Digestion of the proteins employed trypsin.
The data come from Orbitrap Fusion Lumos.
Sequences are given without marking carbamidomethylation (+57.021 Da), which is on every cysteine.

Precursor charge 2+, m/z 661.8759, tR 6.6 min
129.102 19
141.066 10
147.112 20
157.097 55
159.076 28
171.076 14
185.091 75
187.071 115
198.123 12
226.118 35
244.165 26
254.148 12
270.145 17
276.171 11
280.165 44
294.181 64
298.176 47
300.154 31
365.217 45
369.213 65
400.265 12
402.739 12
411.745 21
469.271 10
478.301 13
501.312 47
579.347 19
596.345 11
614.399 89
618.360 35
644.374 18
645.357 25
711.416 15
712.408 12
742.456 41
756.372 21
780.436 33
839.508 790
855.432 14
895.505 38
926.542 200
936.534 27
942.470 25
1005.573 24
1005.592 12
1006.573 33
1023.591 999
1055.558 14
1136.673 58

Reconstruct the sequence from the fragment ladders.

Given a precursor m/z of 661.8759 and a charge of 2+, the neutral mass equals 1321.737 Da.

We read the y series from the C-terminus, starting from water plus a proton (19.018):
y1 147.112: +128.094 = K
y2 244.165: +97.053 = P
y3 400.265: +156.100 = R
y4 501.312: +101.047 = T
y5 614.399: +113.087 = L/I
y6 742.456: +128.057 = Q
y7 839.508: +97.052 = P
y8 926.542: +87.034 = S
y9 1023.591: +97.049 = P
y10 1136.673: +113.082 = L/I
From the final y ion to the whole peptide (MH+): 186.07 = possibly W, or A + D, or E + G

b ladder, read from the N-terminal end, beginning with a proton (1.007):
b 187.071: +186.064 = possibly W, or A + D, or E + G
b 300.154: +113.083 = L/I

Together the steps give [186.064 Da]LPSPQLTRPK, with each open stretch written as its mass. L = Leu or Ile.

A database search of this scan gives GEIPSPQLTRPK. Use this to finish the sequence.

GE accounts for the 186.064 gap (calc. 186.064).
The peptide's calculated mass is 1321.735 Da.

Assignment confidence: 99%
Labelled peaks: 129.102 -> y1-H2O | 147.112 -> y1 | 157.097 -> int PS-CO | 159.076 -> a2 | 185.091 -> int PS | 187.071 -> b2 | 198.123 -> int PQ-CO | 226.118 -> int PQ | 244.165 -> y2 | 280.165 -> int IPS-H2O | 298.176 -> int IPS | 300.154 -> b3 | 400.265 -> y3 | 411.745 -> y7-NH3++ | 501.312 -> y4 | 614.399 -> y5 | 742.456 -> y6 | 839.508 -> y7 | 926.542 -> y8 | 1006.573 -> y9-NH3 | 1023.591 -> y9 | 1136.673 -> y10